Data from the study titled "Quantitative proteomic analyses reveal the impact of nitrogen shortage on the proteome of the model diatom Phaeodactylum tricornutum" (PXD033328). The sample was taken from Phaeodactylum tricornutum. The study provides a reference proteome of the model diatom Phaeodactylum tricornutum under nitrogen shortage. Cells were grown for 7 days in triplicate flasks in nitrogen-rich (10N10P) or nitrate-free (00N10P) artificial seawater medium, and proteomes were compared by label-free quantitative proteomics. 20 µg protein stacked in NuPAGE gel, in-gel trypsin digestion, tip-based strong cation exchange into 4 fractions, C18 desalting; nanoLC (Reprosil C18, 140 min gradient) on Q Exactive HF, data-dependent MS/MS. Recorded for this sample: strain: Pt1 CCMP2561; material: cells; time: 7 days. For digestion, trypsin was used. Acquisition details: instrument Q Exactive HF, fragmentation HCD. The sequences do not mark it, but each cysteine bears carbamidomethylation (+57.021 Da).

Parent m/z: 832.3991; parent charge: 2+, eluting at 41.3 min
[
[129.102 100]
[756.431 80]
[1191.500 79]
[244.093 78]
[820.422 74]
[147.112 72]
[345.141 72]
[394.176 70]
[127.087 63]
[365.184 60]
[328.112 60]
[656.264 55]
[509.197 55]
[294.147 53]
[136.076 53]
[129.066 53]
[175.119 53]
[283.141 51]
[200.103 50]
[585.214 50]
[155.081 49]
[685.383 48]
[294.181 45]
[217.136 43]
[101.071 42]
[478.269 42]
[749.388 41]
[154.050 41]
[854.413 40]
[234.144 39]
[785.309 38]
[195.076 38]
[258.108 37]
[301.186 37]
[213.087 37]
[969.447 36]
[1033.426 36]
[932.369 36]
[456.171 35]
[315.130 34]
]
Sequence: ETDQEQIAAAELAM(ox)K
Confidence in the match: 90%
Matched intensity: 40% | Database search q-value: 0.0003 | Source protein: Aminopeptidase N (PTTT1_LOCUS22163, A0A8J9S8T6) | Residues: 386-400 | Species: Phaeodactylum tricornutum | Measured neutral mass: 1662.784 Da | Residues the ladder does not order: E1-I7, A9-E11
Peaks accounted for:
[
[129.102 100] <y1-18>
[756.431 80] <none>
[1191.500 79] <none>
[244.093 78] <none>
[820.422 74] <y8>
[147.112 72] <y1>
[345.141 72] <int. TDQ>
[394.176 70] <none>
[127.087 63] <none>
[365.184 60] <y3>
[328.112 60] <b3-18>
[656.264 55] <none>
[509.197 55] <none>
[294.147 53] <y2>
[136.076 53] <none>
[129.066 53] <none>
[175.119 53] <none>
[283.141 51] <none>
[200.103 50] <none>
[585.214 50] <b5-18>
[155.081 49] <none>
[685.383 48] <y7-64>
[294.181 45] <none>
[217.136 43] <none>
[101.071 42] <imm Q>
[478.269 42] <y4>
[749.388 41] <y7>
[154.050 41] <none>
[854.413 40] <none>
[234.144 39] <none>
[785.309 38] <none>
[195.076 38] <none>
[258.108 37] <none>
[301.186 37] <y3-64>
[213.087 37] <b2-18>
[969.447 36] <none>
[1033.426 36] <none>
[932.369 36] <none>
[456.171 35] <b4-18>
[315.130 34] <none>
]